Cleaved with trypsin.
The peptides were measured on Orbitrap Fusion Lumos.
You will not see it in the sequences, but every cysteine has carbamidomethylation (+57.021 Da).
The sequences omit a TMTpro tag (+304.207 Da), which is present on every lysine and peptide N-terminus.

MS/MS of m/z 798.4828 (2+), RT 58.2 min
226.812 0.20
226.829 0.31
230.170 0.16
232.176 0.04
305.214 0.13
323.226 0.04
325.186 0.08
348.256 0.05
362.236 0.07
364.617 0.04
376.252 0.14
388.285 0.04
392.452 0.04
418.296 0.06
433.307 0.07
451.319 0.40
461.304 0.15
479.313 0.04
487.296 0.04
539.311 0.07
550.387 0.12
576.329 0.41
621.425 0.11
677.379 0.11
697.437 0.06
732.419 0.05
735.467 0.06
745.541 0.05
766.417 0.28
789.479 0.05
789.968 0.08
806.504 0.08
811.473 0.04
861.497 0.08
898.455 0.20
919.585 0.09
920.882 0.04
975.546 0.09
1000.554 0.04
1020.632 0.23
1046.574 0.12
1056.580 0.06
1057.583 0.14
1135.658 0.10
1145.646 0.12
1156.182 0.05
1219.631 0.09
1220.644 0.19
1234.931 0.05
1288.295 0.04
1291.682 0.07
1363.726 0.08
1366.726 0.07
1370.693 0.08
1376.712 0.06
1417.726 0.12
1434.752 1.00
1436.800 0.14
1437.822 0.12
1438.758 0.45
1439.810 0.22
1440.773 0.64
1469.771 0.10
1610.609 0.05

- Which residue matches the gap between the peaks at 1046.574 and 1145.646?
  Difference 99.072, in line with valine (V) (residue mass 99.068).

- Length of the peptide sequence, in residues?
  Residue count: 10.

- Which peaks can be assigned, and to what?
  576.329: b3, 451.319: y1, 1020.632: y7, 461.304: b2, 305.214: tag ion, 1046.574: b8, 550.387: y2, 1145.646: b9, 677.379: b4, 621.425: y3, 1135.658: y8, 919.585: y6, 975.546: b7, 806.504: y5, 861.497: b6, 789.968: p-NH3^2, 433.307: a2, 362.236: b1, 735.467: y4, 789.479: p-H2O^2

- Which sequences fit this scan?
  GVN(+0.98)TLANAVK [very strong, 99%]

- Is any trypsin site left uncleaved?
  The peptide contains none.